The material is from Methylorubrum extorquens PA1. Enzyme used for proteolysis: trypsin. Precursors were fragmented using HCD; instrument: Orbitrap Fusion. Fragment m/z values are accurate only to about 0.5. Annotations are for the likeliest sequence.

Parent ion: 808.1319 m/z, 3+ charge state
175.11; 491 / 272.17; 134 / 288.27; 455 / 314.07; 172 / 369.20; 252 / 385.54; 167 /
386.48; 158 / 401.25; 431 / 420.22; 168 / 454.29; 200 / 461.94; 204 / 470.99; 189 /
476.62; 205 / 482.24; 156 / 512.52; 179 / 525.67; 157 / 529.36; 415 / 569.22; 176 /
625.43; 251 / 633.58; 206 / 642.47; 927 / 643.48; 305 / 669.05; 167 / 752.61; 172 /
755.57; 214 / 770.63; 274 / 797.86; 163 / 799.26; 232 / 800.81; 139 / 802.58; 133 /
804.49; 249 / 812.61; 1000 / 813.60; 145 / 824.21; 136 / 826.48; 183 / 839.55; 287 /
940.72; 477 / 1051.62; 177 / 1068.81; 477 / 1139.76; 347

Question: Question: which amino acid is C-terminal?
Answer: Arginine, R.

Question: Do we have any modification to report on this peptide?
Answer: No modification to report.

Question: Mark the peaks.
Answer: 175.11 -> y1 +R, 288.27 -> y2 +L, 401.25 -> y3 +L, 529.36 -> y4 +Q, 642.47 -> y5 +L, 755.57 -> y6 +I, 812.61 -> y7 +G, 940.72 -> y8 +Q, 470.99 -> y8++, 1068.81 -> y9 +Q, 1139.76 -> y10 +A, 770.63 -> b8, 625.43 -> y5-NH3, 1051.62 -> y9-NH3, 369.20 -> b4-NH3, 482.24 -> b5-NH3, 839.55 -> b9-H2O, 633.58 -> b13-H2O++, 669.05 -> b14-H2O++, 802.58 -> parent-H2O+++, 643.48 -> y5 M+1, 813.60 -> y7 M+1

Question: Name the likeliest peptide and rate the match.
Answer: QSLGISALSLANQAQQGILQLLR (99%)

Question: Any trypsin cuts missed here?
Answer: It has none.